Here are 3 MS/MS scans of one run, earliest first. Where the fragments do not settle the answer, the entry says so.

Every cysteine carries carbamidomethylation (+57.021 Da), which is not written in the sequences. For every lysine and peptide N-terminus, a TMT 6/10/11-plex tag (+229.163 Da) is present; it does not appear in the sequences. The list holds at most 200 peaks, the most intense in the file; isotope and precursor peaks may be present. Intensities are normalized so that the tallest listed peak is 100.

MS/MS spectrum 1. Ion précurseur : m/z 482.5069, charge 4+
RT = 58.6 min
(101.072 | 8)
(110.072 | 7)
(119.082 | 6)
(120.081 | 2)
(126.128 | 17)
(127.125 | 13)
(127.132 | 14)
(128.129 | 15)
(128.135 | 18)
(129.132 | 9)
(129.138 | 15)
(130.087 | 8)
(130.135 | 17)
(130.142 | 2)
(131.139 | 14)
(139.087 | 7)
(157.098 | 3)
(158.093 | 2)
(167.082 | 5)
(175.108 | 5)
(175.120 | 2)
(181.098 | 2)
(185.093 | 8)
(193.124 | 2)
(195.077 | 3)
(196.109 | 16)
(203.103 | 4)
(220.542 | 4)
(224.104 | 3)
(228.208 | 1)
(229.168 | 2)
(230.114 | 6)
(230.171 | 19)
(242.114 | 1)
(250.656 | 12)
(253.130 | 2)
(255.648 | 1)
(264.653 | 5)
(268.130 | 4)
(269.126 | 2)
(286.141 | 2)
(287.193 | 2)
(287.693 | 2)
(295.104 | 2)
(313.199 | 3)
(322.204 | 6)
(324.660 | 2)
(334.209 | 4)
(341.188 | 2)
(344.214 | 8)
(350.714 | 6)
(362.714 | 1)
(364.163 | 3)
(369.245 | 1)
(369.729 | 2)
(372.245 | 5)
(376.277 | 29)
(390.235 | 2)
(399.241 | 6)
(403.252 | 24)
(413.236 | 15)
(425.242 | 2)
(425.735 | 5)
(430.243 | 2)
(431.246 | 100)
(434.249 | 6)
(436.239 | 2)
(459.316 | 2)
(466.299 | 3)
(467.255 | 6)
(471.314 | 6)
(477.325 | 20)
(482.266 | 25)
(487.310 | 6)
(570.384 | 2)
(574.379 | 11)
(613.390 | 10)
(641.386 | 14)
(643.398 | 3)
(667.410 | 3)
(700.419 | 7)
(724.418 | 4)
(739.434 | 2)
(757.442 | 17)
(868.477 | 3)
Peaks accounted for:
- y1, 376.277
- y2, 477.325
- y3, 574.379
- y3 2+, 287.693
- b1, 287.193
- b2, 344.214
- b3, 431.246
- b5, 641.386
- y2-H2O, 459.316
- y4-H3PO4, 643.398
- y4-H3PO4 2+, 322.204
- y5-H3PO4, 700.419
- y5-H3PO4 2+, 350.714
- y6-H3PO4, 757.442
- b3-H2O, 413.236
- b6-H2O, 724.418
- a3, 403.252
- a5, 613.390
- SP-CO internal, 157.098
- SP-H2O internal, 167.082
- TT-CO internal, 175.108
- SP internal, 185.093
- TT internal, 203.103
- GSP-H2O internal, 224.104
- TQ internal, 230.114
- GSP internal, 242.114
- Imm-Q, 101.072
- tag ion, 230.171
- reporter ion, 126.128
- reporter ion, 127.125
- reporter ion, 127.132
- reporter ion, 128.129
- reporter ion, 128.135
- reporter ion, 129.132
- reporter ion, 129.138
- reporter ion, 130.135
- reporter ion, 130.142
- reporter ion, 131.139
Call: GGSPLTTTQGGS(+79.97)PTK
Reliability: near certain, 99%
Modified residues: phosphorylation on S12
Theoretical neutral mass: 1925.9865 Da
Protein's organism: Mus musculus
Order taken from the database: P4-L5, T6-S12

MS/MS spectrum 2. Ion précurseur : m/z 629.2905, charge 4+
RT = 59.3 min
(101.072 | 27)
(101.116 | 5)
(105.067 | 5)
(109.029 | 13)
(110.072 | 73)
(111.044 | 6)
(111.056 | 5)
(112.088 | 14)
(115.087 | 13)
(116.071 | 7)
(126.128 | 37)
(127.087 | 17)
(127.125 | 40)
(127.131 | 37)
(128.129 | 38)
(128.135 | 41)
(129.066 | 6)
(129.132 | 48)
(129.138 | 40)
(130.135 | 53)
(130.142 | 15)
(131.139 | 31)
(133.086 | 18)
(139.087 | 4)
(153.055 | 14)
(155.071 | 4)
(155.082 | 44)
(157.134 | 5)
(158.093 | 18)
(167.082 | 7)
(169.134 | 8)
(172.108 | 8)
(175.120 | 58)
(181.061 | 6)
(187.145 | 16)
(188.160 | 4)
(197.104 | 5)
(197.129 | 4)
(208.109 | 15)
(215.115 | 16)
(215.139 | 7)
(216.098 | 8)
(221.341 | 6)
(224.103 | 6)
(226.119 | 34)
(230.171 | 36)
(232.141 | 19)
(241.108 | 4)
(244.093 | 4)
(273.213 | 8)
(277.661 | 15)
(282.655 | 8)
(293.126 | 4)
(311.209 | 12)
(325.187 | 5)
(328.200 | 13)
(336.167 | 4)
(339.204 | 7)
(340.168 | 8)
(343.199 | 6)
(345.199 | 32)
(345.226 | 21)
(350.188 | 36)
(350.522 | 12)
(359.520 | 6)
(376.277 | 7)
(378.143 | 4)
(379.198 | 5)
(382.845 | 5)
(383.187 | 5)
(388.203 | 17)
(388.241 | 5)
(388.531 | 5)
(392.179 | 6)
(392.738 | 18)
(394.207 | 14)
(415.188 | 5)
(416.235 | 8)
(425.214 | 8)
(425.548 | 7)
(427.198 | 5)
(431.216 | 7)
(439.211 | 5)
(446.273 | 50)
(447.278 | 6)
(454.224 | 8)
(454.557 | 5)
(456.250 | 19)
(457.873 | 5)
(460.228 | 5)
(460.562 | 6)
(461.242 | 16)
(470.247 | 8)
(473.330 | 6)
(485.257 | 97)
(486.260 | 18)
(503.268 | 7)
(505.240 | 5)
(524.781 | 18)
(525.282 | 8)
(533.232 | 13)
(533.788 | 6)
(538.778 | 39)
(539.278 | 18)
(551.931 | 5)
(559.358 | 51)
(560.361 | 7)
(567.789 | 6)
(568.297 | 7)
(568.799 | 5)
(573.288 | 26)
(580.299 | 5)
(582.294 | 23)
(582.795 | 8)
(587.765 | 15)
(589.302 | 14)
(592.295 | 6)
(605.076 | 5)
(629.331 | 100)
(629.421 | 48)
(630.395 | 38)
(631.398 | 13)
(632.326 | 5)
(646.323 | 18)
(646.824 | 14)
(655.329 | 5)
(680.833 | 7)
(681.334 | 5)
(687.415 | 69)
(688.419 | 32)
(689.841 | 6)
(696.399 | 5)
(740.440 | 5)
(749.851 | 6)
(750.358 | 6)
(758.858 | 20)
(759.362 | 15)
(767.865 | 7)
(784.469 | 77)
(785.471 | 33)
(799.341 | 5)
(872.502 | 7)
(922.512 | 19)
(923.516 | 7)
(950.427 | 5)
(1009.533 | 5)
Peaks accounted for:
- y1, 175.120
- y2, 232.141
- y3, 345.226
- y4, 446.273
- y5, 559.358
- y7, 687.415
- y8, 784.469
- y8 2+, 392.738
- b1, 345.199
- b2, 416.235
- b7, 950.427
- b9 2+, 587.765
- b9 3+, 392.179
- y1-NH3, 158.093
- y2-NH3, 215.115
- y3-NH3, 328.200
- b3-H3PO4, 485.257
- b8-H3PO4 2+, 470.247
- b9-H3PO4 2+, 538.778
- b10-H3PO4 2+, 582.294
- b11-H3PO4 2+, 646.323
- b12-H3PO4 2+, 689.841
- a2, 388.241
- PG-CO internal, 127.087
- GA internal, 129.066
- PG internal, 155.082
- LT-CO internal, 187.145
- LT-H2O internal, 197.129
- LT internal, 215.139
- SQ internal, 216.098
- PGA internal, 226.119
- PGAL internal, 339.204
- GALT internal, 343.199
- PGRGSH internal, 592.295
- Imm-Q, 101.072
- Imm-H, 110.072
- Imm-R-NH3, 112.088
- tag ion, 230.171
- reporter ion, 126.128
- reporter ion, 127.125
- reporter ion, 127.131
- reporter ion, 128.129
- reporter ion, 128.135
- reporter ion, 129.132
- reporter ion, 129.138
- reporter ion, 130.135
- reporter ion, 130.142
- reporter ion, 131.139
- y4 iso1, 447.278
- b3-H3PO4 iso1, 486.260
- b9-H3PO4 2+ iso1, 539.278
- y5 iso1, 560.361
- b10-H3PO4 2+ iso1, 582.795
- b11-H3PO4 2+ iso1, 646.824
- y7 iso1, 688.419
- y8 iso1, 785.471
Call: DAS(+79.97)PGRGSHSQSSS(+79.97)PGALTLGR
Reliability: toss-up, 55%
Not ruled out: DASPGRGS(+79.97)HSQSSS(+79.97)PGALTLGR - long shot, 20%; DAS(+79.97)PGRGSHSQSS(+79.97)SPGALTLGR - long shot, 10%
Protein's organism: Mus musculus

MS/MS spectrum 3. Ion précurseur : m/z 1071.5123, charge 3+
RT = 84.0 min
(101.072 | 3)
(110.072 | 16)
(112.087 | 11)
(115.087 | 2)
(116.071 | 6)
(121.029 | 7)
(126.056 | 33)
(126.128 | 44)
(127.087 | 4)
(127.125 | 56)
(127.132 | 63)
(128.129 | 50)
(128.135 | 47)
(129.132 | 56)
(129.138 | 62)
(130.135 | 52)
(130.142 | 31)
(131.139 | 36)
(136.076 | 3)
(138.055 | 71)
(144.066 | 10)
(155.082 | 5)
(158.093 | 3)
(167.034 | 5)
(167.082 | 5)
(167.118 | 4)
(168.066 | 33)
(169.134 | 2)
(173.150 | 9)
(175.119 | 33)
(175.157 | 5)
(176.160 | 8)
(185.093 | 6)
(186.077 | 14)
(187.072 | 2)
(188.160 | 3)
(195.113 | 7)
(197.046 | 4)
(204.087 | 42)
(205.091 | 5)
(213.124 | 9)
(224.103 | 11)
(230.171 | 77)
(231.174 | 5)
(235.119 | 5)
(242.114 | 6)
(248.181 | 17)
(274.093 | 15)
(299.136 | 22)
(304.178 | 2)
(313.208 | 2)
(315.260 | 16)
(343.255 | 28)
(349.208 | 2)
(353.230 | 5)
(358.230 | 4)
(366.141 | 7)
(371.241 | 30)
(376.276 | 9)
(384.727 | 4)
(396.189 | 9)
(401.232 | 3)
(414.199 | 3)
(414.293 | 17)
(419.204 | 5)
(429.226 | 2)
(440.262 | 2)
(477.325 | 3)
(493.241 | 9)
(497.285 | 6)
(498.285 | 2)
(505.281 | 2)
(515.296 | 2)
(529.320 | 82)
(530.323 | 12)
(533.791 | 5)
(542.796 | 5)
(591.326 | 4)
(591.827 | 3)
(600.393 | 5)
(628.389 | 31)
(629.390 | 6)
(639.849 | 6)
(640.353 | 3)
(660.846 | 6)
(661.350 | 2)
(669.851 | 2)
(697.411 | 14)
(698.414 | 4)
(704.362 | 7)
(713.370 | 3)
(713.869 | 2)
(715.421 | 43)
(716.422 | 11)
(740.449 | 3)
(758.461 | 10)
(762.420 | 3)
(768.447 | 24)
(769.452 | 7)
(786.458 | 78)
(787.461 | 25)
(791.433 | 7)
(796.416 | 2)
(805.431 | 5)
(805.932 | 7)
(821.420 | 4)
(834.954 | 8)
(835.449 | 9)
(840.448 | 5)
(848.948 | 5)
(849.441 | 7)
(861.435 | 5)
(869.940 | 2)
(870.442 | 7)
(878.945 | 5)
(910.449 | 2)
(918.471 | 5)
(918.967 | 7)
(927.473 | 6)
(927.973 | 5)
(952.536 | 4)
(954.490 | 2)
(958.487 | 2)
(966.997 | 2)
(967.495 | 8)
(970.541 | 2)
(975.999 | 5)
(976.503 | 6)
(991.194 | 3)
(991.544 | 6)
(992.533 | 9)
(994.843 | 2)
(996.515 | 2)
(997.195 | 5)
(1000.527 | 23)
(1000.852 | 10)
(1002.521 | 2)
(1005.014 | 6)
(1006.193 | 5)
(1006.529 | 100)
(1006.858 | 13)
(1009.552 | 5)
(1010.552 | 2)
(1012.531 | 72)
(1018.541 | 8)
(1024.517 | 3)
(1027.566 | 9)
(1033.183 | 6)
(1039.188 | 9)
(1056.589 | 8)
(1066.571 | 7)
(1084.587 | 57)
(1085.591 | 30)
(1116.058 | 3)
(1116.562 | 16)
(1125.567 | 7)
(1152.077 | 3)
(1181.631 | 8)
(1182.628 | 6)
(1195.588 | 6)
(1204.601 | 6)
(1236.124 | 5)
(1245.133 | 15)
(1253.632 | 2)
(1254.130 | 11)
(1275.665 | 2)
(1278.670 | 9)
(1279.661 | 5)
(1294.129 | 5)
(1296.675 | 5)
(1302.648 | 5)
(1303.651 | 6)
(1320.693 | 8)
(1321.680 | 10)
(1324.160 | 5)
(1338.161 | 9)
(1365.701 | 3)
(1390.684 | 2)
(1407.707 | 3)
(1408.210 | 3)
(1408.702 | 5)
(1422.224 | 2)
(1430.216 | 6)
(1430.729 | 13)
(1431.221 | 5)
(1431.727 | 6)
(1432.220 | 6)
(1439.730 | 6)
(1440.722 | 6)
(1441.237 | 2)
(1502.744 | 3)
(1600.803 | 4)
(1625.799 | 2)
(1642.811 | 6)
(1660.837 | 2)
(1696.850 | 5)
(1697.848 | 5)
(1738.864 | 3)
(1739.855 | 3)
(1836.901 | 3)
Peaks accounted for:
- y1, 175.119
- y3, 371.241
- b1, 343.255
- b2, 414.293
- b3, 529.320
- b4, 628.389
- b5, 715.421
- b6, 786.458
- b8, 970.541
- b9, 1027.566
- b10, 1084.587
- b11, 1181.631
- b15 2+, 805.431
- y1-NH3, 158.093
- y3-H2O, 353.230
- y4-H3PO4, 440.262
- y5-H3PO4, 497.285
- y10-H3PO4, 991.544
- y13-H3PO4 2+, 669.851
- b5-H2O, 697.411
- b6-H2O, 768.447
- b8-H2O, 952.536
- b9-H2O, 1009.552
- b10-H2O, 1066.571
- a1, 315.260
- a4, 600.393
- a6, 758.461
- a10, 1056.589
- PSG-H2O internal, 224.103
- PSG internal, 242.114
- PSGG internal, 299.136
- PSGGP internal, 396.189
- PPPH internal, 429.226
- PSGGPP internal, 493.241
- Imm-H, 110.072
- Imm-R-NH3, 112.087
- Imm-Y, 136.076
- tag ion, 230.171
- reporter ion, 126.128
- reporter ion, 127.125
- reporter ion, 127.132
- reporter ion, 128.129
- reporter ion, 128.135
- reporter ion, 129.132
- reporter ion, 129.138
- reporter ion, 130.135
- reporter ion, 130.142
- reporter ion, 131.139
- tag ion iso1, 231.174
- y5-H3PO4 iso1, 498.285
- b3 iso1, 530.323
- b4 iso1, 629.390
- b5-H2O iso1, 698.414
- b5 iso1, 716.422
- b6-H2O iso1, 769.452
- b6 iso1, 787.461
- b15 2+ iso1, 805.932
- b9-H2O iso1, 1010.552
- b10 iso1, 1085.591
- b11 iso1, 1182.628
Call: LADVSAPSGGPPPPHS(+79.97)PYSGPPSRGS(+79.97)PVR
Reliability: toss-up, 45%
Not ruled out: LADVSAPSGGPPPPHSPYS(+79.97)GPPSRGS(+79.97)PVR - long shot, 30%; LADVSAPSGGPPPPHSPY(+79.97)SGPPSRGS(+79.97)PVR - long shot, 10%; LADVSAPSGGPPPPHSPYSGPPS(+79.97)RGS(+79.97)PVR - long shot, 5%
Protein's organism: Mus musculus

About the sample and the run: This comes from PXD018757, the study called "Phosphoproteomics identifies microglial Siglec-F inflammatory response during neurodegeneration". Sample: Mus musculus. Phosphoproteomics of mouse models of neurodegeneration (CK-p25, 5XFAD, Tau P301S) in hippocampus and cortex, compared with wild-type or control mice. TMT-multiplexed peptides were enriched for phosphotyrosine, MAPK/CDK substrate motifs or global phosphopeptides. Peptides were produced with trypsin as the protease. Fragmentation by HCD.